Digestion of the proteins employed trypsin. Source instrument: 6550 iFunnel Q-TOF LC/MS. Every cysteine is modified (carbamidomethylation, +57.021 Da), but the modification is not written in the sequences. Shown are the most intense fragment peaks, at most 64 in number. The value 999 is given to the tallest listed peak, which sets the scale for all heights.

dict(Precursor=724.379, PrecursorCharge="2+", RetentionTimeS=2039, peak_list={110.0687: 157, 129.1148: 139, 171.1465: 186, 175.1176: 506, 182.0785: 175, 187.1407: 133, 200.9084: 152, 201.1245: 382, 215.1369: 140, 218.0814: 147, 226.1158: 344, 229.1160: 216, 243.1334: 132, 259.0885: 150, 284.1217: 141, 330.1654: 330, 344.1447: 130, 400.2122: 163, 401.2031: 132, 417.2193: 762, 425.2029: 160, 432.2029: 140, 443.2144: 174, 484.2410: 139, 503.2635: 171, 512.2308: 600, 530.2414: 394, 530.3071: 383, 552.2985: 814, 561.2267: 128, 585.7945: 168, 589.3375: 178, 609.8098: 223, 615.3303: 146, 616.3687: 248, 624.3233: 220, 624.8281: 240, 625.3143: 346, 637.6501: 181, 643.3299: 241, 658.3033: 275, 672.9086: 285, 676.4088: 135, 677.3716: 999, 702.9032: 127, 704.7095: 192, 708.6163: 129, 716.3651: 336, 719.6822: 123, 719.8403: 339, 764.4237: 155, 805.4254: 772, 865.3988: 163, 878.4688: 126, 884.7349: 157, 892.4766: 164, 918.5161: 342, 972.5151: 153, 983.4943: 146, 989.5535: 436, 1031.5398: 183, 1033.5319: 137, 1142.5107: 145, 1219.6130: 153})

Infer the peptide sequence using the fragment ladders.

For precursor m/z 724.379 and charge 2+: neutral mass 1446.743 Da.

y-ion series, C-terminus onward, starting at 19.018 (water plus a proton):
y1 175.1176: +156.0998 = R
y3 417.2193: +242.1017 = a gap, perhaps N + Q
y4 530.3071: +113.0878 = L/I
y5 677.3716: +147.0645 = F
y6 805.4254: +128.0538 = Q
y7 918.5161: +113.0907 = L/I
y8 989.5535: +71.0374 = A
From the final y ion to the whole peptide (MH+): 458.20 = a gap of unknown composition

Start at 1.007 (a proton) and follow the b series from the N-terminus:
b2 201.1245: +200.1172 = a gap, perhaps L/I + S, or T + V
b3 330.1654: +129.0409 = E
b5 530.2414: +200.0760 = a gap, perhaps A + E
b6 643.3299: +113.0885 = L/I
b ion 1031.5398: +388.2099 = a gap of unknown composition
Whole peptide (MH+, less water) minus the last b ion: 398.20 = a gap of unknown composition

Across the two ladders, b 330.1654 to the complement of y 989.5535: 129.04 = E

Combined: <200.1172>EEALQFL<242.1017>R. These steps give only the mass of each gap. L is written for L/I.

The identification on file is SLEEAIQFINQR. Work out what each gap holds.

SL accounts for the 200.1172 gap (calc. 200.116).
NQ accounts for the 242.1017 gap (calc. 242.102).
Its calculated mass is 1446.747 Da, and the precursor gives 1446.743.

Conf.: very high, 99%
Peak identities: imm. R 129.1148 | y1 175.1176 | b2 201.1245 | int(LE-CO) 215.1369 | int(LE) 243.1334 | b3 330.1654 | y3 417.2193 | int(LEEA) 443.2144 | int(QFIN) 503.2635 | b5-H2O 512.2308 | b5 530.2414 | y4 530.3071 | a6 615.3303 | y10++ 624.3233 | y10++ iso1 624.8281 | b6-H2O 625.3143 | b6 643.3299 | y5 677.3716 | y6 805.4254 | y7 918.5161 | y8-NH3 972.5151 | y8 989.5535 | b9 1031.5398